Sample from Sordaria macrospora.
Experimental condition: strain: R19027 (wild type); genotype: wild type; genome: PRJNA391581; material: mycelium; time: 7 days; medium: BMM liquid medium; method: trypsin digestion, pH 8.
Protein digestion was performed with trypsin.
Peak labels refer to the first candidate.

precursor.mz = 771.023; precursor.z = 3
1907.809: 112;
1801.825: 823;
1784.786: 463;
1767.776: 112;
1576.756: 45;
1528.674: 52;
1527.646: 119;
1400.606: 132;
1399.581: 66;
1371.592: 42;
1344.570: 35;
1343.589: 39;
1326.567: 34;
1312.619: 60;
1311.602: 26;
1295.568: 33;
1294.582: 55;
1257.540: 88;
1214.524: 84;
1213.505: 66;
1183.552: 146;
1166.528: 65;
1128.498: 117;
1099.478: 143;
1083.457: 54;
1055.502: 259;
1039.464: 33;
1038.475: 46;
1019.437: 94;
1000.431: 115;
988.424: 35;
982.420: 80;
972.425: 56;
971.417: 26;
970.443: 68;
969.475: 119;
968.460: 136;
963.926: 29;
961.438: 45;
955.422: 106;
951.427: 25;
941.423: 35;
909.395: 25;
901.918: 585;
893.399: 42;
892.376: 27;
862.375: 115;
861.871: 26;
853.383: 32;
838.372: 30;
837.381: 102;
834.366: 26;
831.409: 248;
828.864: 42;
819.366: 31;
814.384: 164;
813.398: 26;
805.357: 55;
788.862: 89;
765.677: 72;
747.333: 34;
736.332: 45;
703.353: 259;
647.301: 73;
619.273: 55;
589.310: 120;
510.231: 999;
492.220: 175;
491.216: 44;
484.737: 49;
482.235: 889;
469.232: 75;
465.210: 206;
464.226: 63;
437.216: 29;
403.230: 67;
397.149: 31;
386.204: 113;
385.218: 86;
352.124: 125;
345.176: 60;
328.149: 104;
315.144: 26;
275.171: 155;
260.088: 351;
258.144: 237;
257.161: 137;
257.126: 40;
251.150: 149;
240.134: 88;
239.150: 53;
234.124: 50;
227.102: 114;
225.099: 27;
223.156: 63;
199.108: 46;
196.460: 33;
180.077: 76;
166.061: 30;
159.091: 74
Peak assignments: 275.171 y2 +QK; 403.230 y3 +Q; 589.310 y4 +W; 703.353 y5 +N; 831.409 y6 +Q; 968.460 y7 +H; 484.737 y7++; 1055.502 y8 +S; 1183.552 y9 +Q; 1311.602 y10 +Q; 1801.825 y14; 260.088 b3 +SGD; 510.231 b5 +LH; 736.332 b7 +PE; 837.381 b8 +T; 1000.431 b9 +Y; 1128.498 b10 +Q; 1343.589 b12 +QS; 861.871 b15++ +HQN; 257.161 y2-H2O; 258.144 y2-NH3; 385.218 y3-H2O; 386.204 y3-NH3; 814.384 y6-NH3; 1038.475 y8-NH3; 1166.528 y9-NH3; 1294.582 y10-NH3; 647.301 y10-H2O++; 1784.786 y14-NH3; 961.438 y15-NH3++; 492.220 b5-H2O; 819.366 b8-H2O; 982.420 b9-H2O; 1326.567 b12-NH3; 482.235 a5; 199.108 int PE-CO; 223.156 int LH-CO; 225.099 int SH; 227.102 int PE; 251.150 int LH; 257.126 int QQ; 315.144 int WQ; 328.149 int PET; 465.210 int HPET; 491.216 int PETY; 619.273 int PETYQ; 747.333 int PETYQQ; 159.091 immonium W
Rank 1: SGDLHPETYQQSHQNWQQK
Confidence in the match: confident, 99%
Formula: C99H143N31O34 | Intensity explained: 67% | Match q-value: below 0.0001 | Protein match: KTI12 protein (SMACR_02247, A0A8S8ZEA6) | Organism: Sordaria macrospora